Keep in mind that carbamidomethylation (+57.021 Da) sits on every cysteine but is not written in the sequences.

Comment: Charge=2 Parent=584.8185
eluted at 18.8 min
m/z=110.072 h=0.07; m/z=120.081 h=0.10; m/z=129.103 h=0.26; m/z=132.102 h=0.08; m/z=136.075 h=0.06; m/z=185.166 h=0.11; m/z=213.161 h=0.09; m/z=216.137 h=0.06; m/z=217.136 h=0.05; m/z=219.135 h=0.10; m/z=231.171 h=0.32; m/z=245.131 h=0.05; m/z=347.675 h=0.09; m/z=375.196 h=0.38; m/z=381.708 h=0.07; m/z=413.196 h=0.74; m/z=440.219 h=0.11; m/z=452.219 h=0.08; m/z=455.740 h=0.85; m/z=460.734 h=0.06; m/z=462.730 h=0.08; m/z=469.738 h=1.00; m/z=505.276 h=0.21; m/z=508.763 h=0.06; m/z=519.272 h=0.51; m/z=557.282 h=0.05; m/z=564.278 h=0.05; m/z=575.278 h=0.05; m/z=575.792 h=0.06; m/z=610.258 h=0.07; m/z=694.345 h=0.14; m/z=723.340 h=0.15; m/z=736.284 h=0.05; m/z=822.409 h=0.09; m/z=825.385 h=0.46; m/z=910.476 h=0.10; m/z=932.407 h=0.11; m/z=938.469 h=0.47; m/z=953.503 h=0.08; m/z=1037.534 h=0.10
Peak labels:
m/z 132.102: y1+
m/z 231.171: y2+
m/z 953.503: y8+
m/z 216.137: b2+
m/z 557.282: b5+
m/z 694.345: b6+
m/z 347.675: b6++
m/z 825.385: b7+
m/z 413.196: b7++
m/z 938.469: b8+
m/z 469.738: b8++
m/z 1037.534: b9+
m/z 519.272: b9++
m/z 213.161: y2-H2O+
m/z 460.734: b8-H2O++
m/z 910.476: a8+
m/z 217.136: int MI-CO
m/z 245.131: int MI
m/z 110.072: imm H
m/z 120.081: imm F
Shortlist:
1) SKGHFHMIVI (confidence 99%)
Mods: none | Chemical formula: C54H85N15O12S | Calculated monoisotopic mass: 1167.6223 Da | Error: +0.1 ppm | Bond coverage: 6 of 9 | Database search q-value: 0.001 | Source protein: Semenogelin-2 (SEMG2, Q02383) | Protein's organism: Homo sapiens | Observed mass: 1167.622 Da | Order not shown by the fragments: S1-K2, G3-F5

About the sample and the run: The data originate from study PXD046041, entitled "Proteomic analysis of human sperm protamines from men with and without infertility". The biological material was derived from Homo sapiens. Recorded for this sample: material: sperm; extract: acid-extracted protamines, gel bands of protamine 1 and 2. Proteins were subjected to digestion with trypsin. Mass spectrometer: Orbitrap Fusion Lumos.